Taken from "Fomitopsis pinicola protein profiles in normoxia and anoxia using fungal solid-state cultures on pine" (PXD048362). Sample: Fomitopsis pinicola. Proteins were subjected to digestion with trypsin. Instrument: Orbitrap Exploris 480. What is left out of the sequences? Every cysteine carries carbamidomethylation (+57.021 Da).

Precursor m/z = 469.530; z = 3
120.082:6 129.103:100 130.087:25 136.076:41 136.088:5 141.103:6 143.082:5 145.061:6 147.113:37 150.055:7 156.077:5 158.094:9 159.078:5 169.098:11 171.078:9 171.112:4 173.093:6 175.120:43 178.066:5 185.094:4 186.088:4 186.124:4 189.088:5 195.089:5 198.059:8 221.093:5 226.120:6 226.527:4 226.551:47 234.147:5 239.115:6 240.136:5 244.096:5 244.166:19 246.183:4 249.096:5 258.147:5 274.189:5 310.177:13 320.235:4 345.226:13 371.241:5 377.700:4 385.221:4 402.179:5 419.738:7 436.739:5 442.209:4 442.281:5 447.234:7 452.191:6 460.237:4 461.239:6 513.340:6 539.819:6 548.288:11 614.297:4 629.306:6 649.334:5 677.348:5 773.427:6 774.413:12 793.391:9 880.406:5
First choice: M[+15.9949]MM[+15.9949]TSGSTTHYK
Probability correct: 35%
Could also be: MM[+15.9949]M[+15.9949]TSGSTTHYK, probability 35%; M[+15.9949]M[+15.9949]MTSGSTTHYK, probability 25%
Positional isomers that this scan does not fully resolve.
Labelled peaks (top candidate):
m/z 147.113: y1
m/z 310.177: y2
m/z 447.234: y3
m/z 548.288: y4
m/z 649.334: y5
m/z 793.391: y7
m/z 880.406: y8
m/z 129.103: y1-H2O
m/z 130.087: y1-NH3
m/z 402.179: internal-THY
m/z 136.076: Imm-Y